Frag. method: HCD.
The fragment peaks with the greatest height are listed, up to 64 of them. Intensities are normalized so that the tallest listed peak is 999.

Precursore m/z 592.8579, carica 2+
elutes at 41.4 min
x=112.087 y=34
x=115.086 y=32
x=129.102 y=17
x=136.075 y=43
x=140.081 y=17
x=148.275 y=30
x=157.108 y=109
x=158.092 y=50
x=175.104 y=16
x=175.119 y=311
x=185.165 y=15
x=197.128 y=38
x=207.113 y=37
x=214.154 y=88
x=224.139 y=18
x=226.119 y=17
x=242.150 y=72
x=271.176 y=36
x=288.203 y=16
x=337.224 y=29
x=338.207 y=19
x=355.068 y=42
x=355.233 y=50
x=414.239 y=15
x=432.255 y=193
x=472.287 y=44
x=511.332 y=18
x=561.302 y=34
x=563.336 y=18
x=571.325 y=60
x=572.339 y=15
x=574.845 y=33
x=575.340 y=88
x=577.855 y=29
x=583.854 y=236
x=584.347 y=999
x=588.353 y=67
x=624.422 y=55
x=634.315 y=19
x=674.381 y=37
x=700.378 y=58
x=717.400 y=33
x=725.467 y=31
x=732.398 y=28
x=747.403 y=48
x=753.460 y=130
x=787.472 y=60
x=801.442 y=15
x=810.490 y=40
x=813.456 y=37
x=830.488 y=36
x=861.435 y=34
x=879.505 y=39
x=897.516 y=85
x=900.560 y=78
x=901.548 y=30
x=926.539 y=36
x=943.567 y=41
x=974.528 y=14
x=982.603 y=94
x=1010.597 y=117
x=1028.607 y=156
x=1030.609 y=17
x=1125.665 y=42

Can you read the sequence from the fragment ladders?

For precursor m/z 592.8579 and charge 2+: neutral mass 1183.701 Da.

In the y series, reading runs from the C-terminus and begins at water plus a proton (19.018):
y1 175.119: +156.101 = R
y2 288.203: +113.084 = L/I
y4 432.255: +144.052 = perhaps G + S (order unknown)
y5 561.302: +129.047 = E
y6 674.381: +113.079 = L/I
y7 787.472: +113.091 = L/I
y8 900.560: +113.088 = L/I
y9 1028.607: +128.047 = Q
Difference between MH+ and the last y ion: 156.10 = R

b ladder as read from the N-terminus, with a proton (1.007) as the base:
b ion 511.332: +510.325 = a gap of unknown composition
b ion 624.422: +113.090 = L/I
b ion 753.460: +129.038 = E
b ion 810.490: +57.030 = G
b ion 897.516: +87.026 = S
b ion 1010.597: +113.081 = L/I
From: last b ion; to: whole peptide (MH+ - H2O); difference: 156.10 = R

Peptide: RQLLLEGSLR | calculated mass: 1183.704 Da. Note that the steps do not separate L from I.

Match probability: 99%
Marked peaks: 112.087 [Imm-R-NH3]; 157.108 [y1-H2O]; 158.092 [y1-NH3]; 175.119 [y1]; 214.154 [int(QL-CO)]; 242.150 [int(QL)]; 271.176 [y2-NH3]; 288.203 [y2]; 355.233 [int(QLL)]; 414.239 [y4-H2O]; 432.255 [y4]; 511.332 [b4]; 561.302 [y5]; 583.854 [parent-H2O++]; 584.347 [parent-NH3++]; 624.422 [b5]; 674.381 [y6]; 725.467 [a6]; 753.460 [b6]; 787.472 [y7]; 810.490 [b7]; 879.505 [b8-H2O]; 897.516 [b8]; 900.560 [y8]; 982.603 [a9]; 1010.597 [b9]; 1028.607 [y9]